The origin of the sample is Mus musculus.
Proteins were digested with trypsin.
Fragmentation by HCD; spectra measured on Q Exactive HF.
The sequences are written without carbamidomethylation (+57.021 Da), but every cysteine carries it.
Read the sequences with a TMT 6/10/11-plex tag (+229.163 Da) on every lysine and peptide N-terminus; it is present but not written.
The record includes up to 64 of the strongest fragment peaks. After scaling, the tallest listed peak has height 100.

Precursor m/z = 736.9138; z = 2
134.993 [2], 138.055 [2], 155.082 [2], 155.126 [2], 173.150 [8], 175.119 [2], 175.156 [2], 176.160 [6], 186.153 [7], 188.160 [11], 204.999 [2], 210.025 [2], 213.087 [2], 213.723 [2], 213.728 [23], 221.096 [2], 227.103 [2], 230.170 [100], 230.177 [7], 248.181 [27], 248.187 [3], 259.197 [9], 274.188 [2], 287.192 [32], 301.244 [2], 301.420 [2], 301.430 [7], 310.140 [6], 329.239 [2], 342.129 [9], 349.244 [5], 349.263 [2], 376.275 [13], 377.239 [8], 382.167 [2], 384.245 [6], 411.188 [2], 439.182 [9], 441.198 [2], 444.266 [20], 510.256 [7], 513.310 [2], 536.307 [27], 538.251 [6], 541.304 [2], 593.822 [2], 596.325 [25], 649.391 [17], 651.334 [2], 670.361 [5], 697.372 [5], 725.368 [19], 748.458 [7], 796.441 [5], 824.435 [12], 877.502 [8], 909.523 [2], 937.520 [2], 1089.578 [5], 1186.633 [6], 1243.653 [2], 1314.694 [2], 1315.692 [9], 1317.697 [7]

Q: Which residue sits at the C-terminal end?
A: K, lysine.

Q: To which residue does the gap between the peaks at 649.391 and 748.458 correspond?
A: The interval measures 99.067 and matches valine (V), residue mass 99.068.

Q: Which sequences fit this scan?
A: GPPDEVICK
Confidence: very high
Next best: -

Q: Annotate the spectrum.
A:
tag ion 230.17
b(1) 287.19
y(2) 536.31
b(4) 596.33
b(5) 725.37
y(3) 649.39
y(1) 376.28
b(6) 824.44
a(1) 259.20
internal PDE 342.13
internal PPDE 439.18
y(5) 877.50
y(4) 748.46
b(2) 384.25
internal PPD 310.14
internal PPDEV 538.25
y(8) 1186.63
y(7) 1089.58
a(6) 796.44
a(5) 697.37
b(7) 937.52
internal PDEV 441.20
a(7) 909.52
internal PPDEVI 651.33
y(8)^2+ 593.82

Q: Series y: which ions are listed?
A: y1, y2, y3, y4, y5, y7 and y8.

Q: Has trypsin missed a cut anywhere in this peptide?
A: It has none.